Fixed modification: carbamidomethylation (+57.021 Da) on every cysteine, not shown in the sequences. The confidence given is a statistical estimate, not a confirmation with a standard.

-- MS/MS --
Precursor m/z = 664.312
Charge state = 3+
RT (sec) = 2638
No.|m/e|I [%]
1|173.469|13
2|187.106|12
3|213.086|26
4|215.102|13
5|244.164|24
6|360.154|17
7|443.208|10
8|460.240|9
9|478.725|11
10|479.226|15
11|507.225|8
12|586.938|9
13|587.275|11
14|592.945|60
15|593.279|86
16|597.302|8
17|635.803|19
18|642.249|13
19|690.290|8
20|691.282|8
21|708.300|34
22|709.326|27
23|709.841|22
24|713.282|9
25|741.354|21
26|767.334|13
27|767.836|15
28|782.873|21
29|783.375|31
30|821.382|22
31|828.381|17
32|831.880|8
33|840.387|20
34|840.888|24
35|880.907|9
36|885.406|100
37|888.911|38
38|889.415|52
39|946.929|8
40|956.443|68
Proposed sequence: VDPDFFSNLAGSGSHSEPK
Estimated probability: 99%
Modifications: none
Intensity explained: 79%
Cleavages seen: 12 of 18
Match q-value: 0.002
Protein match: Reticulon-like protein (rtn1, B6JZ25)
Precursor neutral mass: 1989.914 Da
Peptide ends: one end was not made by the enzyme
Order taken from the database: V1-D2, S7-L9, G13-S14, P18-K19
Peaks accounted for: 885.406 -> y9, 593.279 -> y17 3+ isotope, 956.443 -> y10, 592.945 -> y17 3+, 889.415 -> y17 2+ isotope, 888.911 -> y17 2+, 708.300 -> internal PDFFSN, 783.375 -> y15 2+ isotope, 213.086 -> internal DP, 244.164 -> y2, 840.888 -> y16 2+ isotope, 782.873 -> y15 2+, 741.354 -> y7, 840.387 -> y16 2+, 635.803 -> y13 2+, 360.154 -> internal PDF, 828.381 -> y8, 215.102 -> b2, 187.106 -> y3 2+, 478.725 -> y10 2+, 443.208 -> y9 2+, 460.240 -> y4, 507.225 -> internal PDFF, 831.880 -> y16-NH3 2+, 597.302 -> y5

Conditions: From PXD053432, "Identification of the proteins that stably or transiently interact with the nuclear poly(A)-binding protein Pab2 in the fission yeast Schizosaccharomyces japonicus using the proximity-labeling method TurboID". organism=Schizosaccharomyces japonicus. Recorded for this sample: material: vegetative cells; genotype: Pab2-TurboID fusion; treatment: bait: Pab2-TurboID proximity labeling; extract: streptavidin enrichment of biotinylated proteins. The enzyme used for digestion was trypsin. MS2 spectra: HCD, acquired on Orbitrap Fusion.